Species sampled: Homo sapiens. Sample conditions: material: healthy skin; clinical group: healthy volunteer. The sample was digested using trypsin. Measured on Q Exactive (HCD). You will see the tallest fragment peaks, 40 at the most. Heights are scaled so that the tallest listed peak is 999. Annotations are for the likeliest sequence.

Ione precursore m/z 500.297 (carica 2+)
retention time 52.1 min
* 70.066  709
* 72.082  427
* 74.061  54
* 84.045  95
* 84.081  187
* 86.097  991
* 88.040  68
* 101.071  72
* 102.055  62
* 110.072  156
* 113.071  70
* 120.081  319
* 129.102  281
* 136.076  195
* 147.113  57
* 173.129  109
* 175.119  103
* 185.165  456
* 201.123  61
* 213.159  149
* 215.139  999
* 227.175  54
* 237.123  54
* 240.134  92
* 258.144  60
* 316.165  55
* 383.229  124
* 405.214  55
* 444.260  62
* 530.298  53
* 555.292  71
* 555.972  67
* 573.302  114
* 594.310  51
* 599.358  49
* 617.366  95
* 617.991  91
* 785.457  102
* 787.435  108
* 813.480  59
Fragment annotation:
  70.066 P immonium
  72.082 V immonium
  84.045 E-H2O immonium
  84.081 K-NH3 immonium
  86.097 L/I immonium
  102.055 E immonium
  120.081 F immonium
  185.165 a_2
  213.159 b_2
  215.139 y_2
  240.134 int. EK-H2O
  258.144 int. EK
  316.165 int. FPA
  383.229 y_4
  405.214 int. EKF
  444.260 int. KFPA
  530.298 y_5
  599.358 b_5-H2O
  617.366 b_5
  785.457 b_7
  787.435 y_7
Proposed sequence: VIEKFPAPV (95%)
Formula: C49H78N10O12
Calculated monoisotopic mass: 998.5801 Da
Intensity explained: 75%
Bond coverage: 4 of 8
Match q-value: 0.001
Source protein: Serum amyloid P-component (APCS, P02743)
Protein positions: 103-111
Protein's organism: Homo sapiens
Residues the ladder does not order: V1-I2, E3-K4, P6-A7, P8-V9